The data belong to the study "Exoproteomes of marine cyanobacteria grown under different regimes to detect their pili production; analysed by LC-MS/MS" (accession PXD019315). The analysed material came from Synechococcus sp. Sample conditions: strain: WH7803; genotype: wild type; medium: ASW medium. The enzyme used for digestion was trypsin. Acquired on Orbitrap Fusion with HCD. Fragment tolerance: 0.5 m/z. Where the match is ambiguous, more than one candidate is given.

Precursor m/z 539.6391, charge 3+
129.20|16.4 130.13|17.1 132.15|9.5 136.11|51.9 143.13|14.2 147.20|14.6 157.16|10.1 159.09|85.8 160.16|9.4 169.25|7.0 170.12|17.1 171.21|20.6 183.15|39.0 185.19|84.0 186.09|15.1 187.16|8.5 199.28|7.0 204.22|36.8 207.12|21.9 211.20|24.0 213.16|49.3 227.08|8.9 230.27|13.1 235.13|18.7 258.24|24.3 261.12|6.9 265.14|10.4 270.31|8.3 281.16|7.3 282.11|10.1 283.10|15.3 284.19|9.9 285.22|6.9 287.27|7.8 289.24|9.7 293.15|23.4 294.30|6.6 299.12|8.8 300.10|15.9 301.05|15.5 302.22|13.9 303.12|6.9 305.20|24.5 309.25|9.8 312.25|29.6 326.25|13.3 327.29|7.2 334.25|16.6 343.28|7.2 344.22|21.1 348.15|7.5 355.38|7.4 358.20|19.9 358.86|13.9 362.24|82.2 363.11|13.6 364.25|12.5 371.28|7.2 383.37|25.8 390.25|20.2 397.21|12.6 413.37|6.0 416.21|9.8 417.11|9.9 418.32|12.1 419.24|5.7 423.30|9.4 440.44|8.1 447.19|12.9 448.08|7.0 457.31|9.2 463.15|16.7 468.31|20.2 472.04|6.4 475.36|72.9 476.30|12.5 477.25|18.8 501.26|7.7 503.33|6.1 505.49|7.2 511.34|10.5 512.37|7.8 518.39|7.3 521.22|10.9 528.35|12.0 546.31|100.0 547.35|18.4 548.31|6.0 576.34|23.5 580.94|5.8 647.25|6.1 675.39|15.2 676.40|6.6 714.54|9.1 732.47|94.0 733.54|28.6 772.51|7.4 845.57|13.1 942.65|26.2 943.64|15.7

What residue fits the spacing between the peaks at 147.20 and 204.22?
Delta = 57.02; match: glycine (G) (residue mass 57.02).

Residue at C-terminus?
K, lysine.

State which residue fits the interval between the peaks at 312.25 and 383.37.
The gap amounts to 71.12; the matching residue is alanine (A) at residue mass 71.04.

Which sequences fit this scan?
1) LVVAYEPIWAIGTGK (confidence 99%)

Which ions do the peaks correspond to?
m/z 147.20: y(1)
m/z 204.22: y(2)
m/z 305.20: y(3)
m/z 362.24: y(4)
m/z 475.36: y(5)
m/z 732.47: y(7)
m/z 845.57: y(8)
m/z 423.30: y(8)++
m/z 942.65: y(9)
m/z 472.04: y(9)++
m/z 213.16: b(2)
m/z 312.25: b(3)
m/z 383.37: b(4)
m/z 675.39: b(6)
m/z 772.51: b(7)
m/z 130.13: y(1)-NH3
m/z 287.27: y(3)-H2O
m/z 344.22: y(4)-H2O
m/z 457.31: y(5)-H2O
m/z 185.19: a(2)
m/z 518.39: a(5)
m/z 528.35: b(5)-H2O or y(6)-H2O
m/z 546.31: y(6) or b(5)
m/z 136.11: Y immonium
m/z 159.09: W immonium
m/z 363.11: y(4) isotope
m/z 476.30: y(5) isotope
m/z 676.40: b(6) isotope
m/z 733.54: y(7) isotope
m/z 943.64: y(9) isotope

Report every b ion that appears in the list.
b2, b3, b4, b6 and b7.

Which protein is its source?
Triosephosphate isomerase (tpiA, A0A2P7EG29, Synechococcus lacustris), residues 164 to 178.